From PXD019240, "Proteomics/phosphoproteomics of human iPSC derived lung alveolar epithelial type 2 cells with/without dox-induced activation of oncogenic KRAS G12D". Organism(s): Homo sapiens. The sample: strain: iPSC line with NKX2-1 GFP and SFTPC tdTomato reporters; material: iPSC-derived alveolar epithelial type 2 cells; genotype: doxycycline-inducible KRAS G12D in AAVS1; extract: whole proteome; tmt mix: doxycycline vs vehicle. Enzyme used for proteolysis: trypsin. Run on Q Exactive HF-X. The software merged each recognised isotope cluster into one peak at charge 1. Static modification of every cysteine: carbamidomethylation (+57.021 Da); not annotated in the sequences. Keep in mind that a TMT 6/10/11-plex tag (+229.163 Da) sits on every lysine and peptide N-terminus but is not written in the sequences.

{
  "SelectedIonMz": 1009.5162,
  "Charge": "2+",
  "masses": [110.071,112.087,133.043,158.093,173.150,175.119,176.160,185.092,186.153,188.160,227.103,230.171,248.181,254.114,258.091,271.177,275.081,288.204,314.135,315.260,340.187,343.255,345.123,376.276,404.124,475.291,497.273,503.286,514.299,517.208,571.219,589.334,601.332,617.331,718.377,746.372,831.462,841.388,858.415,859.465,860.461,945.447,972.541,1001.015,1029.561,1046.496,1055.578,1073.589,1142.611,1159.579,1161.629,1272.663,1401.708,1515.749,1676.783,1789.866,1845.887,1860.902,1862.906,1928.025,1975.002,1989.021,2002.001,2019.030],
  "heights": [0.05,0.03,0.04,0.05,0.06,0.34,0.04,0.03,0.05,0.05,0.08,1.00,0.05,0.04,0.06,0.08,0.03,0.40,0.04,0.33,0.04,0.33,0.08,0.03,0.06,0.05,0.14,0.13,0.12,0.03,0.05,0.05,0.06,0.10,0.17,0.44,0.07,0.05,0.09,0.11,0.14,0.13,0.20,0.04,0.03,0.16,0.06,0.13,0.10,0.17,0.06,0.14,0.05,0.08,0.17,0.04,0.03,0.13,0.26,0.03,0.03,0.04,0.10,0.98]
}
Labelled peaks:
m/z 175.119: y1 +R
m/z 288.204: y2 +I
m/z 514.299: y4 +PE
m/z 601.332: y5 +S
m/z 858.415: y7 +PC
m/z 945.447: y8 +S
m/z 1046.496: y9 +T
m/z 1159.579: y10 +L
m/z 1272.663: y11 +I
m/z 1401.708: y12 +E
m/z 1515.749: y13 +N
m/z 343.255: b1 +I
m/z 503.286: b2 +C
m/z 617.331: b3 +N
m/z 746.372: b4 +E
m/z 859.465: b5 +I
m/z 972.541: b6 +L
m/z 1073.589: b7 +T
m/z 158.093: y1-NH3
m/z 271.177: y2-NH3
m/z 497.273: y4-NH3
m/z 841.388: y7-NH3
m/z 1055.578: b7-H2O
m/z 1142.611: b8-H2O
m/z 315.260: a1
m/z 475.291: a2
m/z 589.334: a3
m/z 718.377: a4
m/z 831.462: a5
m/z 185.092: internal SP
m/z 227.103: internal PE
m/z 258.091: internal PC
m/z 275.081: internal CN
m/z 314.135: internal SPE
m/z 340.187: internal PEI
m/z 345.123: internal SPC
m/z 404.124: internal CNE
m/z 517.208: internal CNEI
m/z 571.219: internal PCSPE
m/z 112.087: imm R-NH3
m/z 133.043: imm C(cam)
m/z 230.171: intact tag
Proposed sequence: ICNEILTSPCSPEIR
Match confidence: 0.99
Modifications: only the fixed ones
Theoretical neutral mass: 2017.0175 Da
Protein: Condensin complex subunit 3 (NCAPG, Q9BPX3)
Measured neutral mass: 2017.018 Da
Residues the ladder does not order: P9-C10, P12-E13